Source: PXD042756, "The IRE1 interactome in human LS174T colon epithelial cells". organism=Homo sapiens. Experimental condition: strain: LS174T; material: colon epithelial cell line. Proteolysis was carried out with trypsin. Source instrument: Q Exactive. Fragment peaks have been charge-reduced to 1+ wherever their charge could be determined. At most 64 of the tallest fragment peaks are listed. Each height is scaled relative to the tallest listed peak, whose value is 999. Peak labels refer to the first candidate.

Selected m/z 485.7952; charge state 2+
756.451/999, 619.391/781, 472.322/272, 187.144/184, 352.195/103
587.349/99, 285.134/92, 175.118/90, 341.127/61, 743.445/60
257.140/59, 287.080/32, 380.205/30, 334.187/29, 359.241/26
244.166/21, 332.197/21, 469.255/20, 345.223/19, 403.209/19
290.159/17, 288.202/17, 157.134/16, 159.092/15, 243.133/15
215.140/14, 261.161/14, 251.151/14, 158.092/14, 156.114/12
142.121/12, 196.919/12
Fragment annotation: y6 at 756.451, y5 at 619.391, y4 at 472.322, a2 at 187.144, b3 at 352.195, int. HF at 285.134, y1 at 175.118, int. HF-CO at 257.140, b3-H2O at 334.187, y3 at 359.241, int. FLA at 332.197, int. HFLA at 469.255, y2 at 288.202, b2 at 215.140, int. FL at 261.161, int. LH at 251.151, y1-NH3 at 158.092
Peptide call: TLHFLALR
Probability correct: 0.99
Other candidates: none
Modifications: none; Elemental formula: C46H75N13O10; Monoisotopic mass: 969.5760 Da; Precursor mass error: -0.1 ppm; Protein: Serine/threonine-protein kinase/endoribonuclease IRE2 (ERN2, Q76MJ5); Protein positions: 252-259; Protein's organism: Homo sapiens; Observed mass: 969.576 Da; Peptide ends: one end was not made by the enzyme